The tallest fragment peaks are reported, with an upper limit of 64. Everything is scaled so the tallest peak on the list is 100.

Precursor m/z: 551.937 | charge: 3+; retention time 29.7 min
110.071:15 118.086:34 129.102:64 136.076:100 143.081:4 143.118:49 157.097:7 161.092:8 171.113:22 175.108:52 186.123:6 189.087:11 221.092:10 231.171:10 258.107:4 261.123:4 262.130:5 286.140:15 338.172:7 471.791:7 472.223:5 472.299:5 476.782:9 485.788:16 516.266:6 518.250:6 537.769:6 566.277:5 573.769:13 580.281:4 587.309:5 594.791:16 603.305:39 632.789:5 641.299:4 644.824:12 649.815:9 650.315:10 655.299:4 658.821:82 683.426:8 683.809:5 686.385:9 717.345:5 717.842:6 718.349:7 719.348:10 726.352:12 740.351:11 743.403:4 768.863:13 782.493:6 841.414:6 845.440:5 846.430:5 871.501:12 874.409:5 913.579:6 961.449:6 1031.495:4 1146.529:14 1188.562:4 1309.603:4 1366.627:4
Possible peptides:
1) AVDADKHHSLGGQYGV: 0.99
Modifications: none
Molecular formula: C71H108N22O24
Protein: Protein disulfide-isomerase A6 (PDIA6, Q15084)
Position in protein: 80-95
Stretches of unproven order: A1-V2, A4-H8
Assigned peaks: 110.071 is immonium H | 118.086 is y1 | 136.076 is immonium Y | 143.118 is a2 | 157.097 is y2-18 | 171.113 is b2 | 175.108 is y2 | 221.092 is internal YG | 286.140 is b3 | 338.172 is y3 | 472.223 is b9-18^2 | 518.250 is internal DKHH | 537.769 is b10^2 | 566.277 is b11^2 | 594.791 is b12^2 | 649.815 is b13-18^2 | 650.315 is b13-18^2+i | 658.821 is b13^2 | 719.348 is b7-18 | 740.351 is b14^2 | 768.863 is b15^2 | 874.409 is b8 | 961.449 is b9
Likely co-fragmented peptide: STGAAKAVGKVI (2+, m/z 551.34): 189.087 is b2 | 231.171 is y2 | 686.385 is b8 | 743.403 is b9 | 871.501 is b10 | 913.579 is y10

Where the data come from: The study covers Escherichia coli and Homo sapiens. Experimental condition: strain: A549; material: cells. There was no protease digestion in this experiment. The spectra come from Orbitrap Exploris 480, and fragmentation was by HCD.